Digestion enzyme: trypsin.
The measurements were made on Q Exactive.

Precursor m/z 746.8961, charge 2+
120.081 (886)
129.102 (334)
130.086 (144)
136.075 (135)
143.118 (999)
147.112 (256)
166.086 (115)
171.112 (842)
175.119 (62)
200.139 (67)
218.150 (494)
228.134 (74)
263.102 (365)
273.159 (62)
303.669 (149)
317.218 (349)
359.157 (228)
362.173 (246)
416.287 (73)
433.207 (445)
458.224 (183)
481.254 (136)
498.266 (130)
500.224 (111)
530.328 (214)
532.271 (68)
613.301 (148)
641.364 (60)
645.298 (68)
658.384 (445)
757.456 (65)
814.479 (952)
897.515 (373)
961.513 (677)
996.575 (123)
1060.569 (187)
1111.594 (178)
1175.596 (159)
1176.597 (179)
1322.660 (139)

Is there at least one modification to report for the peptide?
Yes, the peptide has oxidation on M6.

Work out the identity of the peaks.
120.081 is imm F, 129.102 is y1-H2O, 130.086 is y1-NH3, 143.118 is a2, 147.112 is y1, 171.112 is b2, 200.139 is y2-H2O, 218.150 is y2, 228.134 is VQ internal, 263.102 is FD internal, 317.218 is y3, 362.173 is VFD internal, 416.287 is y4, 433.207 is b4, 481.254 is y9²⁺, 530.328 is y5, 532.271 is b5, 641.364 is y6-NH3, 658.384 is y6, 757.456 is y7, 814.479 is y8, 897.515 is y9-CH4SO, 961.513 is y9, 996.575 is y10-CH4SO, 1060.569 is y10, 1175.596 is y11, 1176.597 is y11 13C, 1322.660 is y12

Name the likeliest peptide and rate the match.
* AVFDVM(+15.99)GVQNVVAK (prob. 99%)

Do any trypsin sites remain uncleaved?
No, none.

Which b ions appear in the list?
b2, b4 and b5.

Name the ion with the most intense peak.
The ion at m/z 143.118 is a2, corresponding to the first 2 residues (AV), charge 1+, minus CO.